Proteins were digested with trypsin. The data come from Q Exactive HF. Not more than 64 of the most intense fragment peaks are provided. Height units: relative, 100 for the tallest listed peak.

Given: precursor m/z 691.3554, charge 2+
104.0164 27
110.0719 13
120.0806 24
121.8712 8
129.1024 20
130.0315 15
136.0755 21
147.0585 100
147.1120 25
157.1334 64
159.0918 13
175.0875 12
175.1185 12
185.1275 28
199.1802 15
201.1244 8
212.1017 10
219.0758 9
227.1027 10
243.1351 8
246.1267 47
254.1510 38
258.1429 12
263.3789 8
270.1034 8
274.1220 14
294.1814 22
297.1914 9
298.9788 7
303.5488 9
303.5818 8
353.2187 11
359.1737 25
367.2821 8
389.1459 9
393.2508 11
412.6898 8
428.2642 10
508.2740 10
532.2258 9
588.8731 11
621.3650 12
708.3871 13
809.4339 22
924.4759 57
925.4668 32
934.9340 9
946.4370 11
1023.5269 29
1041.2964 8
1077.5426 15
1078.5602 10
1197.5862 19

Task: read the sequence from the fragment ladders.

A neutral mass of 1380.696 Da follows from the precursor at m/z 691.3554 with charge 2+.

y series (read from the C-terminus; start 19.018, water plus a proton):
y1 147.1120: +128.0942 = K
y2 294.1814: +147.0694 = F
y3 393.2508: +99.0694 = V
y4 508.2740: +115.0232 = D
y5 621.3650: +113.0910 = L/I
y6 708.3871: +87.0221 = S
y7 809.4339: +101.0468 = T
y8 924.4759: +115.0420 = D
y9 1023.5269: +99.0510 = V
y10 1197.5862: +174.0593 = C(+71.04)
Interval from the last y ion to the full peptide (MH+): 184.12 = a gap that may be A + L/I (this step gives no order)

Start at 1.007 (a proton) and follow the b series from the N-terminus:
b2 185.1275: +184.1202 = a gap that may be A + L/I (this step gives no order)
b3 359.1737: +174.0462 = C(+71.04)

From these steps alone: [184.1202 Da]C[Propionamide]VDTSLDVFK. L stands for leucine or isoleucine, which have the same mass.

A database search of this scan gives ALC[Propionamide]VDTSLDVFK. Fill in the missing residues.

The gap of 184.1202 is AL, calculated 184.121.
Total: 1380.696 Da calculated, 1380.696 Da from the precursor.

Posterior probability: 99%
Fragment assignments: 147.11 y1 +K, 294.18 y2 +F, 393.25 y3 +V, 508.27 y4 +D, 621.37 y5 +L, 708.39 y6 +S, 809.43 y7 +T, 924.48 y8 +D, 1023.53 y9 +V, 1197.59 y10 +C[Propionamide], 185.13 b2 +AL, 359.17 b3 +C[Propionamide], 129.10 y1-H2O, 157.13 a2, 389.15 internal C[Propionamide]VD, 120.08 imm. F